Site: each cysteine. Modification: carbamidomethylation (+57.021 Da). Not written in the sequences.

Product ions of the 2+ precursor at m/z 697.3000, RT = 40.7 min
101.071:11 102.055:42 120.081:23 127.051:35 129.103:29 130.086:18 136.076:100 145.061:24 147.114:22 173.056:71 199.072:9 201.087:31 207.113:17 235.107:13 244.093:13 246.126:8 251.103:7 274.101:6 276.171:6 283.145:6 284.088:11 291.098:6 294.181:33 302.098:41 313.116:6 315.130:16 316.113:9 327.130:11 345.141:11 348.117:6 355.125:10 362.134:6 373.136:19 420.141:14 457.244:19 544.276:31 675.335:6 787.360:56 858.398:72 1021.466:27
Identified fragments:
mz,ion
136.076,immonium Y
858.398,y8+
173.056,b2+
787.360,y7+
102.055,immonium E
302.098,b3+
294.181,y2+
544.276,y4+
201.087,int(EA)
129.103,y1-H2O+
1021.466,y9+
145.061,a2+
120.081,immonium F
147.114,y1+
373.136,b4+
457.244,y3+
130.086,y1-NH3+
207.113,int(AY-CO)
315.130,int(AGAD)
235.107,int(AY)
244.093,int(GAD)
284.088,b3-H2O+
345.141,a4+
355.125,b4-H2O+
316.113,int(DEA)
251.103,int(SY)
276.171,y2-H2O+
274.101,a3+
Suggested sequence: GDEAYAGADSYFK
Certainty: 99%
Also possible: -
Mods: none | Precursor error: +1.5 ppm | Intensity explained: 86% | Source protein: Tryptophanase (tnaA, S5ZUW7) | Location: 72-84 | Neutral mass: 1392.585 Da

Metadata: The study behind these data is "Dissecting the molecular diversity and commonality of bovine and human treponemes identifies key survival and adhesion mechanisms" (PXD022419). The protease here was trypsin. The peptides were measured on Q Exactive.